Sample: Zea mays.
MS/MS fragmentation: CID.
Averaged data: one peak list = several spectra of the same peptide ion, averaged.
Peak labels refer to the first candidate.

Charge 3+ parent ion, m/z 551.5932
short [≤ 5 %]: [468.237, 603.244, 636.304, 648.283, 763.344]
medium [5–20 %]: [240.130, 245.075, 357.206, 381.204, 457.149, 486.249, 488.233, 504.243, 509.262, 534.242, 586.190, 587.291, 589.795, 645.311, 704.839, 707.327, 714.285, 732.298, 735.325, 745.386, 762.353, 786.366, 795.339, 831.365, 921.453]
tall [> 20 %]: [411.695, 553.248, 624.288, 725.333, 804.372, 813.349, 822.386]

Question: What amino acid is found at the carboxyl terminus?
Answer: Lysine (K).

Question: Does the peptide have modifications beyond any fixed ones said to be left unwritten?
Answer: Yep: deamidation on N10.

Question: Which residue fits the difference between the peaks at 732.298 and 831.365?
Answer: Gap of 99.067 observed, consistent with residue mass 99.068 for valine (V).

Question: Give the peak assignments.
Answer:
  381.204 y3 +SFK
  509.262 y5 +GA
  624.288 y6 +N[+0.9840]
  725.333 y7 +T
  822.386 y8 +P
  411.695 y8 2+
  921.453 y9 +V
  589.795 y11 2+ +EK
  704.839 y13 2+ +TE
  762.353 y14 2+ +D
  245.075 b2 +ED
  732.298 b6
  831.365 b7 +V
  707.327 y7-H2O
  804.372 y8-H2O
  645.311 y12-H2O 2+
  457.149 b4-H2O
  586.190 b5-H2O
  714.285 b6-H2O
  813.349 b7-H2O
  357.206 int EKV
  486.249 int EEKV
  488.233 int TEEK

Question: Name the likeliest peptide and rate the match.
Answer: EDTEEKVPTN[+0.9840]GASFK [99%]

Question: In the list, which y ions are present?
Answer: y3, y5, y6, y7, y8, y9, y11, y13 and y14.

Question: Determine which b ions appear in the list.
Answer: b2, b6 and b7.